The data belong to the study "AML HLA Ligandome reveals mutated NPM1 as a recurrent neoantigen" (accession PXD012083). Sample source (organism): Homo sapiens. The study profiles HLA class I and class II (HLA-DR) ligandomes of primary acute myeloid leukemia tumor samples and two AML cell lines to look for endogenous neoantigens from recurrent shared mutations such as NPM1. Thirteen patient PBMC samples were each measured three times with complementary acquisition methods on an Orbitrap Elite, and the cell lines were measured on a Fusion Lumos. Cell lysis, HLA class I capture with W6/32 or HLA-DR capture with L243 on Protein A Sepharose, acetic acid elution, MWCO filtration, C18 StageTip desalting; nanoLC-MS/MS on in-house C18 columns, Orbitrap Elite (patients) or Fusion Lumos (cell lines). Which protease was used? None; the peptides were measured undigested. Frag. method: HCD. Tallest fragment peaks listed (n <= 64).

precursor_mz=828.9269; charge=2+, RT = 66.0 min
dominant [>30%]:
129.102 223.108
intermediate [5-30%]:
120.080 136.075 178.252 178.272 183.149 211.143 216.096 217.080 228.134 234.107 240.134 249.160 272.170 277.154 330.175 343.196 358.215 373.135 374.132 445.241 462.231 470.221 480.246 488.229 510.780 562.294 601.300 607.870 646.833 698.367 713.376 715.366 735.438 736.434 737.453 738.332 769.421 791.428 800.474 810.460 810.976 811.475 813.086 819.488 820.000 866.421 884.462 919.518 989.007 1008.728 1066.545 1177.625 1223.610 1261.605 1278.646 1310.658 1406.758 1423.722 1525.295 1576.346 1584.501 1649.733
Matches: {"SYKTEEKPIFSLNT": "very high, 99%"}
Modified residues: none | Theoretical neutral mass: 1655.8407 Da | Cleavages seen: 8 of 13 | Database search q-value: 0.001 | Protein match: ATP synthase F(1) complex subunit gamma, mitochondrial (ATP5F1C, P36542) | Residues: 195-208
Assignments: 120.080 is F immonium, 136.075 is Y immonium, 216.096 is y2-H2O, 217.080 is y2-NH3, 223.108 is a2, 234.107 is y2, 445.241 is int PIFS, 462.231 is b4-H2O, 480.246 is b4, 646.833 is b11-H2O 2+, 738.332 is b6, 791.428 is y7, 866.421 is b7, 919.518 is y8, 1177.625 is y10, 1223.610 is b10, 1278.646 is y11, 1310.658 is b11, 1406.758 is y12, 1423.722 is b12